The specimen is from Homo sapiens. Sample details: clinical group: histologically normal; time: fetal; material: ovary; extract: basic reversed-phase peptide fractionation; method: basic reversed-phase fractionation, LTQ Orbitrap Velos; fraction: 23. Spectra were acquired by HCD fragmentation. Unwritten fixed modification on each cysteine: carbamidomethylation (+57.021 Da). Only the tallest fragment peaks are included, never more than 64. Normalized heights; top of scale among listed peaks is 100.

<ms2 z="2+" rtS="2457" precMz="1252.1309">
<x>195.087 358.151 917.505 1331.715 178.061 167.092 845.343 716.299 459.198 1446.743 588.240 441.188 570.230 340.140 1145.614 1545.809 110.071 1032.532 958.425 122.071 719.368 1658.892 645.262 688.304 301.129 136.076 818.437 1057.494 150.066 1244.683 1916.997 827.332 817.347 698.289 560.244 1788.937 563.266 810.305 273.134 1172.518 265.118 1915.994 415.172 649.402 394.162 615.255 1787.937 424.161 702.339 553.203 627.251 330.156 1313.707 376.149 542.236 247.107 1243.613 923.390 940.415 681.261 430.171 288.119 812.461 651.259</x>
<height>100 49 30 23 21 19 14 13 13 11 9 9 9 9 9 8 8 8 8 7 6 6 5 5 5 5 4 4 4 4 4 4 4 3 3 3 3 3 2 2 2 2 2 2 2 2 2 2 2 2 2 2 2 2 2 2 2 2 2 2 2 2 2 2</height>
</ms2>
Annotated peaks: 195.087: b2 | 358.151: b3 | 917.505: y8 | 1331.715: y12 | 167.092: a2 | 845.343: b8 | 716.299: b7 | 459.198: b4 | 1446.743: y13 | 588.240: b5 | 441.188: b4-H2O | 570.230: b5-H2O | 340.140: b3-H2O | 1145.614: y10 | 1545.809: y14 | 110.071: Imm-H | 1032.532: y9 | 958.425: b9 | 719.368: y6 | 1658.892: y15 | 645.262: b6 | 688.304: a7 | 301.129: internal HY | 136.076: Imm-Y | 818.437: y7 | 1057.494: b10 | 1244.683: y11 | 1916.997: y18+i | 827.332: b8-H2O | 817.347: a8 | 698.289: b7-H2O | 560.244: a5 | 1788.937: y16+i | 563.266: y5 | 273.134: internal HY-CO | 1172.518: b11 | 265.118: internal YT | 1915.994: y18 | 394.162: internal YTE | 1787.937: y16 | 702.339: y6-NH3 | 627.251: b6-H2O | 330.156: a3 | 1313.707: y12-H2O | 376.149: internal YTE-H2O | 247.107: internal YT-H2O | 1243.613: prec-NH3^2 | 940.415: b9-H2O | 288.119: y3-H2O
First choice: GHYTEGAELVDSVLDVVRKEAES (near certain)
Error: +9.4 ppm
Bond coverage: 17 of 22